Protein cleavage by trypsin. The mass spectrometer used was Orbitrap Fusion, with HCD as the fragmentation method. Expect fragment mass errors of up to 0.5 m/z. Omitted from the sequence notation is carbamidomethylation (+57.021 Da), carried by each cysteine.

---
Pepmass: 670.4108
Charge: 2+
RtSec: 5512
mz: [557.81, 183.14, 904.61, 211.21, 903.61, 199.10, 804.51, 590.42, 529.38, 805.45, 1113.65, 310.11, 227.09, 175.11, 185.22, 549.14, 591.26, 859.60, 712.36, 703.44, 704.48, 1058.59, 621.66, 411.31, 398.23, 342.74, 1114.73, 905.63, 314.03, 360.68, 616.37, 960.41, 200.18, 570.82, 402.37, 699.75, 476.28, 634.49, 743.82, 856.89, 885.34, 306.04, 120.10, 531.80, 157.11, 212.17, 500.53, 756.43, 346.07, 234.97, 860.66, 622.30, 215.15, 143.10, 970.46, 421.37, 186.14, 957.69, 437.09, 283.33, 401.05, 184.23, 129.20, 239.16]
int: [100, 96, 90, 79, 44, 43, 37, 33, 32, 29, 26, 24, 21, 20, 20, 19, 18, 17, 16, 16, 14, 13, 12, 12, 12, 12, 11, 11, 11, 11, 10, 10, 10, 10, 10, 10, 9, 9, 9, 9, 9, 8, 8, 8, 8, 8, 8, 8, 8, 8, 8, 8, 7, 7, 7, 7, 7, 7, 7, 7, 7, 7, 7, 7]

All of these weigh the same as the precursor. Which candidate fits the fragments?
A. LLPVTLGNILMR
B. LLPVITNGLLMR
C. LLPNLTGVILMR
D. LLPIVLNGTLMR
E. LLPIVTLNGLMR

The peptide is LLPIVTLNGLMR (E). Matched b and y fragment ions: 6 for A, 8 for B, 5 for C, 10 for D and 12 for E.

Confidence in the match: very high, 99%
Peak annotations:
557.81  y10++
904.61  b9-NH3
903.61  y8
199.10  a2
804.51  y7
590.42  y5
1113.65  y10
227.09  b2
175.11  y1
703.44  y6
1114.73  y10 M+1
905.63  b9-NH3 M+1
476.28  y4
157.11  y1-H2O